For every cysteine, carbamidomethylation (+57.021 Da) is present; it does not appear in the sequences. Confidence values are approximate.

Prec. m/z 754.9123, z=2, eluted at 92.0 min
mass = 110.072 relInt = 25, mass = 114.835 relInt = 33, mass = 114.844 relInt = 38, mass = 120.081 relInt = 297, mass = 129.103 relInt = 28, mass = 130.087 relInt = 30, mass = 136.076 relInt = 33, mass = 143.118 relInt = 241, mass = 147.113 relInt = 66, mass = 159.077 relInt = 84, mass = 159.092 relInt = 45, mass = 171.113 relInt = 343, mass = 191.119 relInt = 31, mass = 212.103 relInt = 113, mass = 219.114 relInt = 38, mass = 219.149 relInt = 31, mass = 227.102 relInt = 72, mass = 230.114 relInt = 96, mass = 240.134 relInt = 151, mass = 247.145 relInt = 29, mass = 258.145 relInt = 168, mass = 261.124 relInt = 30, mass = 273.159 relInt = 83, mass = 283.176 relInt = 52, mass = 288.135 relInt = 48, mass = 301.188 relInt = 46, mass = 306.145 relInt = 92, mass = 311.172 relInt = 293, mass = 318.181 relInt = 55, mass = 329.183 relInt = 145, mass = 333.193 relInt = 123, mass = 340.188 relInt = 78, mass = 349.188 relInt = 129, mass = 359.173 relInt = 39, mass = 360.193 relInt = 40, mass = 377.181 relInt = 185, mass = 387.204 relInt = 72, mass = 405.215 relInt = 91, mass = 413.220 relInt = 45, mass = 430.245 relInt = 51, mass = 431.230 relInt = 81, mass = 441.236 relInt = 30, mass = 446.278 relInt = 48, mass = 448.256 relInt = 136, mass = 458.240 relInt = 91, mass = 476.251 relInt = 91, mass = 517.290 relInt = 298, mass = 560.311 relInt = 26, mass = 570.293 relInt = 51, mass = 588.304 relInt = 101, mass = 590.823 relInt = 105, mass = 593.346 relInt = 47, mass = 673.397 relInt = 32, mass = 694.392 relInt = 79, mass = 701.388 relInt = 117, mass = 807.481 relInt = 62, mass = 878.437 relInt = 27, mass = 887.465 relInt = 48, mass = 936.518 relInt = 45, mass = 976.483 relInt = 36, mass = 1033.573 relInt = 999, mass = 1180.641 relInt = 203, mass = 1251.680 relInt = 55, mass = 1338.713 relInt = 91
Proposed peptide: VASAFPEITFIWK (0.99)
Bond coverage: 11 of 12
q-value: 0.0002
Source protein: glucuronosyltransferase (WBGene00277480, A0A2A6CTE9)
Observed mass: 1507.810 Da
Peaks accounted for:
mass = 110.072 relInt = 25 ion = ?, mass = 114.835 relInt = 33 ion = ?, mass = 114.844 relInt = 38 ion = ?, mass = 120.081 relInt = 297 ion = imm(F), mass = 129.103 relInt = 28 ion = y1-H2O, mass = 130.087 relInt = 30 ion = y1-NH3, mass = 136.076 relInt = 33 ion = ?, mass = 143.118 relInt = 241 ion = a2, mass = 147.113 relInt = 66 ion = y1, mass = 159.077 relInt = 84 ion = internal AS, mass = 159.092 relInt = 45 ion = imm(W), mass = 171.113 relInt = 343 ion = b2, mass = 191.119 relInt = 31 ion = internal AF-CO, mass = 212.103 relInt = 113 ion = internal ASA-H2O, mass = 219.114 relInt = 38 ion = internal AF, mass = 219.149 relInt = 31 ion = ?, mass = 227.102 relInt = 72 ion = internal PE, mass = 230.114 relInt = 96 ion = internal ASA, mass = 240.134 relInt = 151 ion = b3-H2O, mass = 247.145 relInt = 29 ion = ?, mass = 258.145 relInt = 168 ion = b3, mass = 261.124 relInt = 30 ion = ?, mass = 273.159 relInt = 83 ion = ?, mass = 283.176 relInt = 52 ion = ?, mass = 288.135 relInt = 48 ion = internal SAF-H2O, mass = 301.188 relInt = 46 ion = a4, mass = 306.145 relInt = 92 ion = internal SAF, mass = 311.172 relInt = 293 ion = b4-H2O, mass = 318.181 relInt = 55 ion = ?, mass = 329.183 relInt = 145 ion = b4, mass = 333.193 relInt = 123 ion = y2, mass = 340.188 relInt = 78 ion = internal PEI, mass = 349.188 relInt = 129 ion = ?, mass = 359.173 relInt = 39 ion = ?, mass = 360.193 relInt = 40 ion = ?, mass = 377.181 relInt = 185 ion = internal ASAF, mass = 387.204 relInt = 72 ion = ?, mass = 405.215 relInt = 91 ion = ?, mass = 413.220 relInt = 45 ion = ?, mass = 430.245 relInt = 51 ion = ?, mass = 431.230 relInt = 81 ion = ?, mass = 441.236 relInt = 30 ion = internal PEIT, mass = 446.278 relInt = 48 ion = y3, mass = 448.256 relInt = 136 ion = a5, mass = 458.240 relInt = 91 ion = b5-H2O, mass = 476.251 relInt = 91 ion = b5, mass = 517.290 relInt = 298 ion = y8(2+), mass = 560.311 relInt = 26 ion = ?, mass = 570.293 relInt = 51 ion = ?, mass = 588.304 relInt = 101 ion = internal PEITF, mass = 590.823 relInt = 105 ion = y9(2+), mass = 593.346 relInt = 47 ion = y4, mass = 673.397 relInt = 32 ion = ?, mass = 694.392 relInt = 79 ion = y5, mass = 701.388 relInt = 117 ion = internal PEITFI, mass = 807.481 relInt = 62 ion = y6, mass = 878.437 relInt = 27 ion = ?, mass = 887.465 relInt = 48 ion = ?, mass = 936.518 relInt = 45 ion = y7, mass = 976.483 relInt = 36 ion = ?, mass = 1033.573 relInt = 999 ion = y8, mass = 1180.641 relInt = 203 ion = y9, mass = 1251.680 relInt = 55 ion = y10, mass = 1338.713 relInt = 91 ion = y11

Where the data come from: The study's record names Caenorhabditis briggsae and Pristionchus pacificus. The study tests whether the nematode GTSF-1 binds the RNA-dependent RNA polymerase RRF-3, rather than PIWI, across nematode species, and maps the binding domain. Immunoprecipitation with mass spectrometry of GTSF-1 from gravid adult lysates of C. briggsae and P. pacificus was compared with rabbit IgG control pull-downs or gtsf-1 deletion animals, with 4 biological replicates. Sample details: material: whole animals (gravid adults); genotype: wild type; treatment: IgG control (rabbit IgG); time: adult; extract: immunoprecipitation. Peptides were generated by digestion with trypsin. For these measurements the instrument was Q Exactive Plus and fragmentation was done by HCD.